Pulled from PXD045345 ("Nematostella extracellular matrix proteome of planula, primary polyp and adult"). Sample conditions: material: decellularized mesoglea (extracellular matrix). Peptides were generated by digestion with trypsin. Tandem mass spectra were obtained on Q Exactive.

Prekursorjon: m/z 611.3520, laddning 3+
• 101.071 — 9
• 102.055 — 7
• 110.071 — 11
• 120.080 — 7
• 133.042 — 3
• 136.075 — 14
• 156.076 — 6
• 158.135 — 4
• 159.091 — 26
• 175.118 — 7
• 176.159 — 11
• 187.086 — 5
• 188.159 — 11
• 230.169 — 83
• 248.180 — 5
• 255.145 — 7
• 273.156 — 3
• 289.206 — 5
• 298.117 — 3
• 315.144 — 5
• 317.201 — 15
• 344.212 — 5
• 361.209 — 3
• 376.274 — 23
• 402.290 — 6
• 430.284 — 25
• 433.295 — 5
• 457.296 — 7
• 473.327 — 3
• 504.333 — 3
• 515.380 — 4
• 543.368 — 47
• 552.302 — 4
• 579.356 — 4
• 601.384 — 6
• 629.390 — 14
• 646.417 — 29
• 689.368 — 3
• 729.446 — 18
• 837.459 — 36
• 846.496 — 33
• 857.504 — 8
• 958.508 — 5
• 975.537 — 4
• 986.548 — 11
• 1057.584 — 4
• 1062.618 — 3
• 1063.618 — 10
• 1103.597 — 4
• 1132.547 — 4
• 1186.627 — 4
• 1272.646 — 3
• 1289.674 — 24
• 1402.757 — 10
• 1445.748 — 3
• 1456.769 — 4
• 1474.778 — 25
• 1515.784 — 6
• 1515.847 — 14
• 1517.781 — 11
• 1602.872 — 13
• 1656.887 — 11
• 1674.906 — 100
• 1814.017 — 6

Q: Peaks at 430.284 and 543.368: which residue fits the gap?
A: The spacing of 113.084 matches leucine or isoleucine (L/I), whose residue mass is 113.084.

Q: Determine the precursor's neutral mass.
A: Using (m/z − 1.00728) × 3, the mass is 1831.034 Da.

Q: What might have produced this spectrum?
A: [TMT6plex]-SLIWQEAENRK[TMT6plex]
Estimated confidence: 0.99

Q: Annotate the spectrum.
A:
| m/z | ion |
|---|---|
| 101.07 | immonium Q |
| 102.06 | immonium E |
| 159.09 | immonium W |
| 230.17 | tag ion |
| 289.21 | a1 |
| 315.14 | int(WQ) |
| 317.20 | b1 |
| 376.27 | y1 |
| 402.29 | a2 |
| 430.28 | b2 |
| 543.37 | b3 |
| 552.30 | y7(2+) |
| 629.39 | y3-NH3 |
| 646.42 | y3 |
| 729.45 | b4 |
| 846.50 | y5 |
| 857.50 | b5 |
| 958.51 | y6-NH3 |
| 975.54 | y6 |
| 986.55 | b6 |
| 1057.58 | b7 |
| 1103.60 | y7 |
| 1186.63 | b8 |
| 1272.65 | y8-NH3 |
| 1289.67 | y8 |
| 1402.76 | y9 |
| 1456.77 | b10 |
| 1515.85 | y10 |

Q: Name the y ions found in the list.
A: y1, y3, y5, y6, y7, y8, y9 and y10.

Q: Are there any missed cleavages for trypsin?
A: 1 (after R10).